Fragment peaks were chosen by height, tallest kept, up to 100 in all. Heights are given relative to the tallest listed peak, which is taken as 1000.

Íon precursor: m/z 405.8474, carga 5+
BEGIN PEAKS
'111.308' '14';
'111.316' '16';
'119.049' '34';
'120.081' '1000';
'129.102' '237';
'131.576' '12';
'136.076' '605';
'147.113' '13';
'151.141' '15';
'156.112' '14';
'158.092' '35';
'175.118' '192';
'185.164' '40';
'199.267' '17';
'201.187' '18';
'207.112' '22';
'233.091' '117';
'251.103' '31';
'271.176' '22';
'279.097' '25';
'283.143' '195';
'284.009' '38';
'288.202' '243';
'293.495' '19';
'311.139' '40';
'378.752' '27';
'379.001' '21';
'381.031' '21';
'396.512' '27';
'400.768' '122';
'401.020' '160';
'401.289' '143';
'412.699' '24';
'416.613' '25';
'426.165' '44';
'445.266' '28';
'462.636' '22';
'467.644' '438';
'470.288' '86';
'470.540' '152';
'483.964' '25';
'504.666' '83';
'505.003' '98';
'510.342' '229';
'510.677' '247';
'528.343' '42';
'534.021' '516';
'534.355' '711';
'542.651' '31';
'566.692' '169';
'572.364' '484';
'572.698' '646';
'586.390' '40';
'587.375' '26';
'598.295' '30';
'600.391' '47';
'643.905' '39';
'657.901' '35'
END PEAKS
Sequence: FYDAKVRYKRALLLLR
Estimated probability: 0.90
Elemental formula: C96H157N27O21 | Precursor error: -2.0 ppm | Explained intensity: 74% | Neutral mass: 2024.201 Da | Stretches of unproven order: F1-Y2, V6-L13
Fragment annotation: 120.081: imm(F) | 136.076: imm(Y) | 158.092: y(1)-17 | 175.118: y(1) | 251.103: internal YD-28 | 271.176: y(2)-17 | 279.097: internal YD | 283.143: a(2) | 288.202: y(2) | 311.139: b(2) | 401.289: y(3) | 426.165: b(3) | 467.644: y(11)^3 | 510.342: y(12)^3 | 510.677: y(12)^3 13C | 534.021: y(13)^3 | 534.355: y(13)^3 13C | 572.364: y(14)^3 | 572.698: y(14)^3 13C

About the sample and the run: Organism of origin: Homo sapiens. Protease: trypsin. Which fragmentation method? HCD.